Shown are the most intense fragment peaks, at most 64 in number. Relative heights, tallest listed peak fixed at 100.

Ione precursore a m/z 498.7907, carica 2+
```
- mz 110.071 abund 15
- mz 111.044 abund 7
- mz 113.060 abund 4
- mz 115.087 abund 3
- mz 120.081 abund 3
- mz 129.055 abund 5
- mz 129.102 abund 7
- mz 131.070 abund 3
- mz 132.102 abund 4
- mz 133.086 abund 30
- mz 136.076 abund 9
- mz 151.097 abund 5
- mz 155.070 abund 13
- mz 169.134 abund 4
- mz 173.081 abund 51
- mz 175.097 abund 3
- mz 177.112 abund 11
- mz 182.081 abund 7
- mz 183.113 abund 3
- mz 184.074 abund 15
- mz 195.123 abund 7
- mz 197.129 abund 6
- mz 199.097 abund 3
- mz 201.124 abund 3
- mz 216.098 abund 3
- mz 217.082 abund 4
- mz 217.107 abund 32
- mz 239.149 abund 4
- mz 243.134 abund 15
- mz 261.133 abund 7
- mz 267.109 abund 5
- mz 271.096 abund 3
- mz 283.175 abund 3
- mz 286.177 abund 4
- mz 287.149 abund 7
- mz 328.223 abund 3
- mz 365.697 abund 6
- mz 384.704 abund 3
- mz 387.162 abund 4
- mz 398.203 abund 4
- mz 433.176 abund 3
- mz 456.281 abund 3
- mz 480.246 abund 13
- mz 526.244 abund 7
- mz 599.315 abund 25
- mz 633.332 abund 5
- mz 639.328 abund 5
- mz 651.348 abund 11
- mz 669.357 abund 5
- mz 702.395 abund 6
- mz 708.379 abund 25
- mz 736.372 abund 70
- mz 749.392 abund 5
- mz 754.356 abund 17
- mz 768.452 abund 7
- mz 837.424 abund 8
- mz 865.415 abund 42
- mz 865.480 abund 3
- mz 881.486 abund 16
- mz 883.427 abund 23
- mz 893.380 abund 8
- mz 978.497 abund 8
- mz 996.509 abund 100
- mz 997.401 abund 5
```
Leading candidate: EVKPNTPVL, probability 75%
Matched peaks: y1 = 132.102; y3 = 328.223; y7 = 768.452; b6 = 669.357; b8 = 865.480; b6-H2O = 651.348; b7-NH3 = 749.392; a2 = 201.124

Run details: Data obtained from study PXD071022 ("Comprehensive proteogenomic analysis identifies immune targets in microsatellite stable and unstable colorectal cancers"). Origin (species): Homo sapiens. Conditions of this sample: material: primary tumor tissue (large intestine); clinical group: colorectal adenocarcinoma; extract: HLA class I peptides (W6/32 immunoprecipitation). Data were acquired on peptides that had not been treated with a protease. Acquisition was done on Orbitrap Ascend.